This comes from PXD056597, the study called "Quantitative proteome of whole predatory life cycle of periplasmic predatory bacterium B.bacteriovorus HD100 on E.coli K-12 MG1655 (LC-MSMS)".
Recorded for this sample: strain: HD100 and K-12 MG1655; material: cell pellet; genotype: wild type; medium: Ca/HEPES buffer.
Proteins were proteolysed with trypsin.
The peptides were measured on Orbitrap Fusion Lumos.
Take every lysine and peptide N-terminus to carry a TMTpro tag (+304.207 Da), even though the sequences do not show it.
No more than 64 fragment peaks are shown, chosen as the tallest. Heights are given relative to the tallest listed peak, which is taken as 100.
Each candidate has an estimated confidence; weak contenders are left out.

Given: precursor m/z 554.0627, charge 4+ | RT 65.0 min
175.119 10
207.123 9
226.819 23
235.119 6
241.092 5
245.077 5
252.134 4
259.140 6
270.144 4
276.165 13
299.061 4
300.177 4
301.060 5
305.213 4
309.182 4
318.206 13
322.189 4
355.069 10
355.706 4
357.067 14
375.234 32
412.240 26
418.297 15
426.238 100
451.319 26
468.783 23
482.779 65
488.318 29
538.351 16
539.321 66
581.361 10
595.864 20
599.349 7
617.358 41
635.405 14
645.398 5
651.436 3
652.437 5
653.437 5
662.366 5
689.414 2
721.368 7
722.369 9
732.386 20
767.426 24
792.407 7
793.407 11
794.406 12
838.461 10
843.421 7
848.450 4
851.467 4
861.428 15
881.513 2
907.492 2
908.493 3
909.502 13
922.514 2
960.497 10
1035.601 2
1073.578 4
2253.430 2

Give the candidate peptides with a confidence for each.
LYEGAAPTAIEASPSK [99%]

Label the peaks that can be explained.
451.319 y1, 538.351 y2, 635.405 y3, 318.206 y3 2+, 922.514 y6, 1035.601 y7, 418.297 b1, 581.361 b2, 767.426 b4, 838.461 b5, 909.502 b6, 305.213 intact tag

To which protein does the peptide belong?
Lipoprotein (Bd1913, Q6MLU2), residues 43 to 58.